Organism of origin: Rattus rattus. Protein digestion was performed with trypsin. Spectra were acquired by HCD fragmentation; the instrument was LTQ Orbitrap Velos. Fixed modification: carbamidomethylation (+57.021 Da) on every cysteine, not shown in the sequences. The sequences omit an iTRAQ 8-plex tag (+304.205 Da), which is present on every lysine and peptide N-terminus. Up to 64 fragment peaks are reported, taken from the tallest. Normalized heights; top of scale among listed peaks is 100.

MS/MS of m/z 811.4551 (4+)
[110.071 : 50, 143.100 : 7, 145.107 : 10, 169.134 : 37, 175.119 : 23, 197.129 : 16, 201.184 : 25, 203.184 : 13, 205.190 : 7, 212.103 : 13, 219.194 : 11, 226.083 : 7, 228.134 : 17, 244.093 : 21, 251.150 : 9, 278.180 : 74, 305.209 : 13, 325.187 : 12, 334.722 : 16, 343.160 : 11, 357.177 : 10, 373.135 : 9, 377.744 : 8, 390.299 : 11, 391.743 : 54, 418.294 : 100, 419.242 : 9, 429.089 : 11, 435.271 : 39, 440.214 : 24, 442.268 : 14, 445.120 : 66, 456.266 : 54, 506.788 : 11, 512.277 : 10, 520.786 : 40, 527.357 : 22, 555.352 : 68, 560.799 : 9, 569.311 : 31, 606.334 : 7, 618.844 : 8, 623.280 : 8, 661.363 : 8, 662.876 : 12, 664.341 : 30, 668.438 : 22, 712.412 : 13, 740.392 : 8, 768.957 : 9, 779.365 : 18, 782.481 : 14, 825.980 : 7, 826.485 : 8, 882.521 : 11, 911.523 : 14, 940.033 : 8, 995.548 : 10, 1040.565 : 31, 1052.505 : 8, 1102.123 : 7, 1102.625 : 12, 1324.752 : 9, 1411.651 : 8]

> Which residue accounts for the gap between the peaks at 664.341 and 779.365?
Here the gap is 115.024, a match for aspartate (D) with its residue mass of 115.027.

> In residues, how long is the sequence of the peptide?
22 residues in total.

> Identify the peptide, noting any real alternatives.
LHLNEEPVQDLNIVLKDNDFLR (confident)

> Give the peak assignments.
418.294 (b(1)); 278.180 (b(2)^2); 555.352 (b(2)); 456.266 (b(5)^2); 391.743 (b(4)^2); 110.071 (Imm-H); 520.786 (b(6)^2); 435.271 (y(3)); 169.134 (internal PV-28); 1040.565 (b(6)); 569.311 (b(7)^2); 664.341 (y(5)); 440.214 (internal PVQD); 175.119 (y(1)); 668.438 (b(3)); 527.357 (a(2)); 244.093 (internal NE); 779.365 (y(6)); 228.134 (internal LN); 197.129 (internal PV); 334.722 (b(3)^2); 782.481 (b(4)); 911.523 (b(5)); 712.412 (y(9)^2); 305.209 (cleaved tag); 325.187 (internal PVQ); 662.876 (y(8)^2); 1102.625 (y(16)^2 isotope); 343.160 (internal VQD); 390.299 (a(1)); 882.521 (y(12)^2); 995.548 (y(14)-17^2); 512.277 (b(6)-17^2); 357.177 (internal LNE); 768.957 (y(10)^2); 1324.752 (y(8)); 560.799 (b(7)-17^2); 373.135 (internal NEE); 251.150 (internal HL); 740.392 (b(10)^2); 618.844 (b(8)^2); 826.485 (y(11)^2 isotope); 940.033 (y(13)^2); 226.083 (internal NE-18); 825.980 (y(11)^2); 606.334 (y(7)^2); 1102.123 (y(16)^2)

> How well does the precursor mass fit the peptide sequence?
Calc. m/z 811.4553, error -0.2 ppm.

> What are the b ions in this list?
b1, b2, b3, b4, b5, b6, b7, b8 and b10.

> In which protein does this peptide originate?
RNA pseudouridine synthase domain containing 2 (Rpusd2, D4ACD4, Rattus norvegicus), residues 215 to 236.

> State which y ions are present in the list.
y1, y3, y5, y6, y7, y8, y9, y10, y11, y12, y13 and y16.